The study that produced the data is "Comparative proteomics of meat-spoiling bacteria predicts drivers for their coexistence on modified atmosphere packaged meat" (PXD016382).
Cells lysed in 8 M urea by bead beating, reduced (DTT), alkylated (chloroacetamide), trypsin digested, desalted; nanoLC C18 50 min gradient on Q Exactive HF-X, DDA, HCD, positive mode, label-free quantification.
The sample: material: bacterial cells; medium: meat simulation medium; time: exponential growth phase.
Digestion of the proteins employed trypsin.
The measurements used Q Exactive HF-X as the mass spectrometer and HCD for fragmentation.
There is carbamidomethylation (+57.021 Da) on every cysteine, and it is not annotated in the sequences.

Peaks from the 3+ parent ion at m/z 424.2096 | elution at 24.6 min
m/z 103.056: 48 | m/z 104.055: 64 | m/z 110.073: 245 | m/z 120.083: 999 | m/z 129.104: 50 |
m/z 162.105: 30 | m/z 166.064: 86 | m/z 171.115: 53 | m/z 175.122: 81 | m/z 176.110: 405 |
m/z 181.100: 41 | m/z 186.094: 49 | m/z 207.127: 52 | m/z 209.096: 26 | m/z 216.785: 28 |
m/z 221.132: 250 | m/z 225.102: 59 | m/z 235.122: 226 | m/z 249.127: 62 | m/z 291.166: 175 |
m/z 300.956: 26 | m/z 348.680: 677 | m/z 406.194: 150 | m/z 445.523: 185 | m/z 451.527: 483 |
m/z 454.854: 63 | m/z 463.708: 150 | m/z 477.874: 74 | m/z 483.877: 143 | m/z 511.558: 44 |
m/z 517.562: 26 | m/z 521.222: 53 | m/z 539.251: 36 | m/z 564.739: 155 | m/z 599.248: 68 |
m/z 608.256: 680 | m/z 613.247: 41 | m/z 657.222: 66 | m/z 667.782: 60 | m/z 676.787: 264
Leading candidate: KVNQMMSAM[+15.9949]SK, probability 55%
Interpreted peaks:
m/z 103.056: 48 [unassigned] | m/z 104.055: 64 [imm. M] | m/z 110.073: 245 [unassigned] | m/z 120.083: 999 [unassigned] | m/z 129.104: 50 [unassigned] |
m/z 162.105: 30 [unassigned] | m/z 166.064: 86 [unassigned] | m/z 171.115: 53 [unassigned] | m/z 175.122: 81 [unassigned] | m/z 176.110: 405 [unassigned] |
m/z 181.100: 41 [unassigned] | m/z 186.094: 49 [unassigned] | m/z 207.127: 52 [unassigned] | m/z 209.096: 26 [unassigned] | m/z 216.785: 28 [unassigned] |
m/z 221.132: 250 [unassigned] | m/z 225.102: 59 [unassigned] | m/z 235.122: 226 [unassigned] | m/z 249.127: 62 [unassigned] | m/z 291.166: 175 [unassigned] |
m/z 300.956: 26 [unassigned] | m/z 348.680: 677 [unassigned] | m/z 406.194: 150 [unassigned] | m/z 445.523: 185 [unassigned] | m/z 451.527: 483 [unassigned] |
m/z 454.854: 63 [unassigned] | m/z 463.708: 150 [unassigned] | m/z 477.874: 74 [unassigned] | m/z 483.877: 143 [unassigned] | m/z 511.558: 44 [unassigned] |
m/z 517.562: 26 [unassigned] | m/z 521.222: 53 [unassigned] | m/z 539.251: 36 [y5] | m/z 564.739: 155 [unassigned] | m/z 599.248: 68 [unassigned] |
m/z 608.256: 680 [unassigned] | m/z 613.247: 41 [unassigned] | m/z 657.222: 66 [unassigned] | m/z 667.782: 60 [unassigned] | m/z 676.787: 264 [unassigned]